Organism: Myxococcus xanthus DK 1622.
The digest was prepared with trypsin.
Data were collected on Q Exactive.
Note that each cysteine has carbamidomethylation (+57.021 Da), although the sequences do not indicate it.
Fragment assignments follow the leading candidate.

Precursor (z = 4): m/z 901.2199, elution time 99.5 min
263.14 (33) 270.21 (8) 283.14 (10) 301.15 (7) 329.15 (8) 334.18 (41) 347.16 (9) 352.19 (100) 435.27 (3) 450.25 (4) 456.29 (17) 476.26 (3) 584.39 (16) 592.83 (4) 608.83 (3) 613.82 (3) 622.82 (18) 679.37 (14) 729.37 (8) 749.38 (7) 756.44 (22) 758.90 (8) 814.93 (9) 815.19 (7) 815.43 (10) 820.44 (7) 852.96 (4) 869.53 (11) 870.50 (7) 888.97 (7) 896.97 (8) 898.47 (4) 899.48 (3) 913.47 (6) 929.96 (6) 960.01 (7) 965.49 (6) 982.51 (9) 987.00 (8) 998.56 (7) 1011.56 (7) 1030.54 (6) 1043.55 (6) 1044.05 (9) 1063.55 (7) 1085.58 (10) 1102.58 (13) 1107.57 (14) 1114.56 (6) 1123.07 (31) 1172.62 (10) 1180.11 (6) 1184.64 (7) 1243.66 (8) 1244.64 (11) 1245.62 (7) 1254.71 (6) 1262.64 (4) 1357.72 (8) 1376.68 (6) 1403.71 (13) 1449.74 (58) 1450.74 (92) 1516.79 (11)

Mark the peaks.
283.14 = internal PNA; 301.15 = internal GDK; 329.15 = b4-H2O; 347.16 = b4; 435.27 = y8²⁺; 456.29 = y4; 476.26 = internal PAGHI; 584.39 = y5; 613.82 = b13-H2O²⁺; 622.82 = b13²⁺; 679.37 = b14²⁺; 729.37 = internal PNAWFI; 756.44 = y7; 758.90 = y14²⁺; 815.43 = y15²⁺; 820.44 = b17²⁺; 869.53 = y8; 888.97 = y16²⁺; 896.97 = p-NH3⁴⁺; 898.47 = y24³⁺; 913.47 = b18²⁺; 987.00 = b19²⁺; 998.56 = y9; 1043.55 = b20²⁺; 1044.05 = b20²⁺ iso1; 1085.58 = y10; 1107.57 = b12; 1114.56 = y20-NH3²⁺; 1123.07 = y20²⁺; 1172.62 = y11; 1180.11 = b22²⁺; 1243.66 = y12; 1244.64 = b13; 1357.72 = b14; 1403.71 = y13; 1516.79 = y14

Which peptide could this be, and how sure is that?
TSGTPAGHISVVHLPNAWFILCASSELGDKPLAR
Confidence: high